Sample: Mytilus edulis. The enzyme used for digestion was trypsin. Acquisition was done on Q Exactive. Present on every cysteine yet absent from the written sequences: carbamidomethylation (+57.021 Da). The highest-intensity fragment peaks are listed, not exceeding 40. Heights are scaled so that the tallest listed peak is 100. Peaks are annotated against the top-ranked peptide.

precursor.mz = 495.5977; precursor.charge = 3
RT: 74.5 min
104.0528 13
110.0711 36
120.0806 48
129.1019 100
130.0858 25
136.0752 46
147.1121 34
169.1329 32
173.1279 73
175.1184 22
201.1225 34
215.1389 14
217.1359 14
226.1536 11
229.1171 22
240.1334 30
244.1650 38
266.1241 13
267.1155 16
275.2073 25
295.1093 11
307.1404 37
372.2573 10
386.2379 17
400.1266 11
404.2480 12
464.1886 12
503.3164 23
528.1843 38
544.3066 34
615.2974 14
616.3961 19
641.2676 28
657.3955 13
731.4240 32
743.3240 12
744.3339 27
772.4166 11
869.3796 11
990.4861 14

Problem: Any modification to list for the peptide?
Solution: Yes, it has oxidation on M2.

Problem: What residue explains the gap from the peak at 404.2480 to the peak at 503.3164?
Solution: Observed 99.0684, residue mass 99.0684, matched to valine (V).

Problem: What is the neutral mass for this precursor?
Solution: 1483.771 Da = 3 × (m/z − 1.00728).

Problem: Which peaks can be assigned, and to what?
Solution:
| m/z | ion |
|---|---|
| 147.1121 | y1 |
| 275.2073 | y2 |
| 404.2480 | y3 |
| 503.3164 | y4 |
| 616.3961 | y5 |
| 731.4240 | y6 |
| 400.1266 | b3 |
| 528.1843 | b4 |
| 641.2676 | b5 |
| 869.3796 | b7 |
| 129.1019 | y1-H2O |
| 130.0858 | y1-NH3 |
| 386.2379 | y3-H2O |
| 464.1886 | b4-CH4SO |
| 104.0528 | immonium M |
| 110.0711 | immonium H |

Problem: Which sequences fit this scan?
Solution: DM[Oxidation]HQILDLVEKK (0.99)
Probably co-isolated: TVM[Oxidation]FSMDLGDKPK (3+), giving b2 201.1225, y2 244.1650, y3 372.2573, y5 544.3066, y7 772.4166, y9 990.4861